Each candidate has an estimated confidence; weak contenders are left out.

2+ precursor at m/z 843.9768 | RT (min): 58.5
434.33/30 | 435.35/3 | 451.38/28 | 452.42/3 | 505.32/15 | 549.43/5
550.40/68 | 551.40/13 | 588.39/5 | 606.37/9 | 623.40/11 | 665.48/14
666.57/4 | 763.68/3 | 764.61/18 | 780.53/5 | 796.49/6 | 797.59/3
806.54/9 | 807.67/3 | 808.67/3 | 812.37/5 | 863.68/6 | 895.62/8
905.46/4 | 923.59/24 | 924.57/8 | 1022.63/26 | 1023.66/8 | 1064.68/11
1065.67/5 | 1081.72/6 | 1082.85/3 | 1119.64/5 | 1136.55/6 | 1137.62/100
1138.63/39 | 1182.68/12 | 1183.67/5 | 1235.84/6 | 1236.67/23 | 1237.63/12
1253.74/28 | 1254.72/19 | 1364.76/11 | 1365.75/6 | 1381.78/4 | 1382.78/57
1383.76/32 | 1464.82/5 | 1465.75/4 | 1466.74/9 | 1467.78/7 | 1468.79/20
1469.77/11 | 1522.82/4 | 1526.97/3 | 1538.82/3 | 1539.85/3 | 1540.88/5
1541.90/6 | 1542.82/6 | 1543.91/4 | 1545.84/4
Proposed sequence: [+304.2054]-EATW[+31.9898]VVDVK[+304.2054], 0.90
Modifications: an iTRAQ 8-plex tag on the N-terminus, dioxidation on W4 and an iTRAQ 8-plex tag on K9 | Theoretical neutral mass: 1685.9450 Da | Matched intensity: 70% | Bond coverage: 8 of 8 | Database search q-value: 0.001
Peak identities:
434.33/30 <b1> | 435.35/3 <b1 iso1> | 451.38/28 <y1> | 452.42/3 <y1 iso1> | 505.32/15 <b2> | 549.43/5 <?>
550.40/68 <y2> | 551.40/13 <y2 iso1> | 588.39/5 <b3-H2O> | 606.37/9 <b3> | 623.40/11 <?> | 665.48/14 <y3>
666.57/4 <y3 iso1> | 763.68/3 <?> | 764.61/18 <y4> | 780.53/5 <?> | 796.49/6 <a4> | 797.59/3 <?>
806.54/9 <b4-H2O> | 807.67/3 <b4-H2O iso1> | 808.67/3 <?> | 812.37/5 <?> | 863.68/6 <y5> | 895.62/8 <?>
905.46/4 <b5-H2O> | 923.59/24 <b5> | 924.57/8 <b5 iso1> | 1022.63/26 <b6> | 1023.66/8 <b6 iso1> | 1064.68/11 <y6-NH3>
1065.67/5 <y6-NH3 iso1> | 1081.72/6 <y6> | 1082.85/3 <y6 iso1> | 1119.64/5 <b7-H2O> | 1136.55/6 <?> | 1137.62/100 <b7>
1138.63/39 <b7 iso1> | 1182.68/12 <y7> | 1183.67/5 <y7 iso1> | 1235.84/6 <y8-H2O> | 1236.67/23 <b8> | 1237.63/12 <b8 iso1>
1253.74/28 <y8> | 1254.72/19 <y8 iso1> | 1364.76/11 <?> | 1365.75/6 <?> | 1381.78/4 <?> | 1382.78/57 <?>
1383.76/32 <?> | 1464.82/5 <?> | 1465.75/4 <?> | 1466.74/9 <?> | 1467.78/7 <?> | 1468.79/20 <?>
1469.77/11 <?> | 1522.82/4 <?> | 1526.97/3 <?> | 1538.82/3 <?> | 1539.85/3 <?> | 1540.88/5 <?>
1541.90/6 <?> | 1542.82/6 <?> | 1543.91/4 <?> | 1545.84/4 <?>

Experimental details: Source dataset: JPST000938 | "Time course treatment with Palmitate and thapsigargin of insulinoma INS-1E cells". Species: Rattus rattus. Recorded for this sample: material: INS-1E insulinoma cells; strain: INS-1E. The protease here was trypsin. Peptides were fragmented with CID and the spectra were recorded on LTQ Orbitrap Velos. Fragment tolerance: 0.5 m/z.